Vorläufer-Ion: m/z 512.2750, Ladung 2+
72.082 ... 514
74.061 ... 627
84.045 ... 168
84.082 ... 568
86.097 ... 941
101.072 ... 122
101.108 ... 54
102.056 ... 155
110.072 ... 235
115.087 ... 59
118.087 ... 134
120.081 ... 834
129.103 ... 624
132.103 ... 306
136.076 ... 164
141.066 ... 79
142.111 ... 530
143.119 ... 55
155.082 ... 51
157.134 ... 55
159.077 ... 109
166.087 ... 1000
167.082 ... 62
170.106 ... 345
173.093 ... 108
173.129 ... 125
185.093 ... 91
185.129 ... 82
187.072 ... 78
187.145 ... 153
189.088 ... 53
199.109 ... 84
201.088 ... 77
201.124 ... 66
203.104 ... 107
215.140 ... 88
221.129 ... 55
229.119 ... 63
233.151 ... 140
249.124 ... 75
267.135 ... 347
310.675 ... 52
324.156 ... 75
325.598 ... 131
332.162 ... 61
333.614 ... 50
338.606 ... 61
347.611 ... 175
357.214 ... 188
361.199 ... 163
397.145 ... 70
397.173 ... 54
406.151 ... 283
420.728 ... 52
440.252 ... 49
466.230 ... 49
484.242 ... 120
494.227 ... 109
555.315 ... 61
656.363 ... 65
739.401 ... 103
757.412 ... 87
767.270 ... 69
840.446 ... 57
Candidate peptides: {"KLDPTTTTF": "99%"}
PTMs: none; Cleavages seen: 5 of 8; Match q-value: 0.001; Protein match: Protein NDRG4 (NDRG4, Q9ULP0); Residues: 249-257; Observed mass: 1022.535 Da; Stretches of unproven order: K1-D3, P4-T5
What each peak is: 166.087 = y1 | 267.135 = y2 | 357.214 = b3 | 555.315 = b5 | 656.363 = b6 | 757.412 = b7 | 249.124 = y2-H2O | 739.401 = b7-H2O | 840.446 = b8-H2O | 420.728 = b8-H2O++ | 101.108 = a1 | 74.061 = immonium T | 84.082 = immonium K-NH3 | 86.097 = immonium L/I | 120.081 = immonium F

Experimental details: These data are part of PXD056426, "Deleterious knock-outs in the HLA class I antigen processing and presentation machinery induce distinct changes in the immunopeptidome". The origin of the sample is Homo sapiens. Sample details: strain: HAP1; material: cultured cells; extract: HLA class I immunopeptides (W6/32 immunoprecipitation). The samples were not digested with a protease. Fragmentation was carried out by HCD, with Q Exactive HF as the instrument.